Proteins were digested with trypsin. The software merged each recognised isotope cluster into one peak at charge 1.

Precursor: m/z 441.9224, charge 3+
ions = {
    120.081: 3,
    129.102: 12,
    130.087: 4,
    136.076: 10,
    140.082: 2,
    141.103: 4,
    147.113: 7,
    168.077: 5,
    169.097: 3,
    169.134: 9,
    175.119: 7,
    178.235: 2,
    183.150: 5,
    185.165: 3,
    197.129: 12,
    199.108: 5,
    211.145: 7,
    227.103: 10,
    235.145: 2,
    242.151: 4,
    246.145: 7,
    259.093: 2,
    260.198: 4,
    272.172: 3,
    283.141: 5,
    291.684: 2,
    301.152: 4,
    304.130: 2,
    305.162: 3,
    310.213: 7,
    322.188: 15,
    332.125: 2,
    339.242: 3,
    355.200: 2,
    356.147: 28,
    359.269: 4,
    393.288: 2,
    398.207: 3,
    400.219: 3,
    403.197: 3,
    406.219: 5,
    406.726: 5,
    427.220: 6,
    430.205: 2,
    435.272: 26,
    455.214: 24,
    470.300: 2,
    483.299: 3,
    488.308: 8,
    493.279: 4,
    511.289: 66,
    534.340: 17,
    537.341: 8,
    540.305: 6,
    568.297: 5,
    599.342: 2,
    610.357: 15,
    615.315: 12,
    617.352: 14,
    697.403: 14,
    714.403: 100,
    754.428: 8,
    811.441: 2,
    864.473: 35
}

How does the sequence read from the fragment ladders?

Neutral mass 1322.745 Da (precursor m/z 441.9224, 3+).

Reading the y ions from the C-terminus, with water plus a proton (19.018) as the start:
y1 147.113: +128.095 = K
y2 260.198: +113.085 = L/I
y3 359.269: +99.071 = V
y4 488.308: +129.039 = E
y5 617.352: +129.044 = E
y6 714.403: +97.051 = P
Last y ion to whole peptide (MH+): 609.35 = a gap that this step does not resolve

b ions read from the N-terminal end; the starting point is a proton (1.007):
b? 301.152: +300.145 = a gap that this step does not resolve
b? 398.207: +97.055 = P
b? 511.289: +113.082 = L/I
b? 610.357: +99.068 = V

Reading, N- to C-terminus: [gap 300.145]PLVPEEVLK (unresolved stretches are given as masses). I and L are not distinguished.

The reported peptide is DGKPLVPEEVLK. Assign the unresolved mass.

Gap 300.145 -> DGK (300.143)
Its calculated mass is 1322.745 Da, and the precursor gives 1322.745.

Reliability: 0.99
Ions assigned:
mz,ion
147.11,y1
260.20,y2
359.27,y3
488.31,y4
617.35,y5
714.40,y6
301.15,b3
398.21,b4
511.29,b5
610.36,b6
129.10,y1-H2O
130.09,y1-NH3
470.30,y4-H2O
599.34,y5-H2O
283.14,b3-H2O
493.28,b5-H2O
310.21,int(PLV)
339.24,int(KPL)
356.15,int(PEE)
455.21,int(VPEE)
568.30,int(PEEVL)